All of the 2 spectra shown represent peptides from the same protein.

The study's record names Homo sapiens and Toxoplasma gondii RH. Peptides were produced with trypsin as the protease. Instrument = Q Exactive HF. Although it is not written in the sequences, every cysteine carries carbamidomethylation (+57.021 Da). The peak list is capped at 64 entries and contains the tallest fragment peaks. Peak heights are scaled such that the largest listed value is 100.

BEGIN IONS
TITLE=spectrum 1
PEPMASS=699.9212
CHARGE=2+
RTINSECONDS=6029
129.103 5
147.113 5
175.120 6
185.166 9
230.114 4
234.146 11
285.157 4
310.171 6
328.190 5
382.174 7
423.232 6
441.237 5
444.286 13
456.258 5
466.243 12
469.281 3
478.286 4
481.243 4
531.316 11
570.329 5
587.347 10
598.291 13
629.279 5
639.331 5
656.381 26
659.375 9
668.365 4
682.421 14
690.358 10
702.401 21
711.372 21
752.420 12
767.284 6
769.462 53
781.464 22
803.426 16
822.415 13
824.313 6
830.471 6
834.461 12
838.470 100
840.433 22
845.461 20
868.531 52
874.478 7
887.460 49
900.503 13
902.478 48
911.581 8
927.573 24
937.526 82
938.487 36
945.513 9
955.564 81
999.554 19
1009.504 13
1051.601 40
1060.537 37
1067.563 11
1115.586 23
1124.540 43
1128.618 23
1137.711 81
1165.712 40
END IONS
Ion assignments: 147.113: y1, 234.146: y2, 444.286: y4, 531.316: y5, 456.258: b4, 656.381: b6, 769.462: b7, 868.531: b8, 955.564: b9, 478.286: b9^2+, 1165.712: b11, 129.103: y1-H2O, 469.281: b9-H2O^2+, 927.573: a9, 1137.711: a11
What it could be:
- ARVESLLVSPISK | 98%

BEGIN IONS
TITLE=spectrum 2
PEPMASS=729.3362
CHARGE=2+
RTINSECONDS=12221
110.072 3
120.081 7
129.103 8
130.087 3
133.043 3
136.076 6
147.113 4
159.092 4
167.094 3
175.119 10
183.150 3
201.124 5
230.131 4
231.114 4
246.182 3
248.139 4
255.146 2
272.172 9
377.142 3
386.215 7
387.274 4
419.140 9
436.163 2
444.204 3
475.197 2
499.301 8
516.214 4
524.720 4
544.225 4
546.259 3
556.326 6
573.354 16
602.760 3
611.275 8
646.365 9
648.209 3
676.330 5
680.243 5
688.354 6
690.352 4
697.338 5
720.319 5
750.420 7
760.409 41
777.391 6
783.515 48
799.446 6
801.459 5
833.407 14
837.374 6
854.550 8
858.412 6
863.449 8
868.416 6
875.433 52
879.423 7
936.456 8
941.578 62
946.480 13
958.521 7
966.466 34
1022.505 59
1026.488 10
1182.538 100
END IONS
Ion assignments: 175.119: y1, 272.172: y2, 386.215: y3, 499.301: y4, 646.365: y5, 760.409: y6, 875.433: y7, 1022.505: y8, 1182.538: y9, 436.163: b3, 255.146: y2-NH3, 858.412: y7-NH3, 419.140: b3-NH3, 680.243: b5-H2O, 248.139: a2, 720.319: prec-H2O^2+, 377.142: int. FDN, 120.081: imm. F, 133.043: imm. C(cam)
What it could be:
- QFCFDNFLNPR | 99%

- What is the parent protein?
  RNA helicase (BN1205_022010, B6KK38, Toxoplasma gondii).

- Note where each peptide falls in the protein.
  ARVESLLVSPISK (434-446), QFCFDNFLNPR (630-640).

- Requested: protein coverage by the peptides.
  That is 24 of 801 residues, so 3%.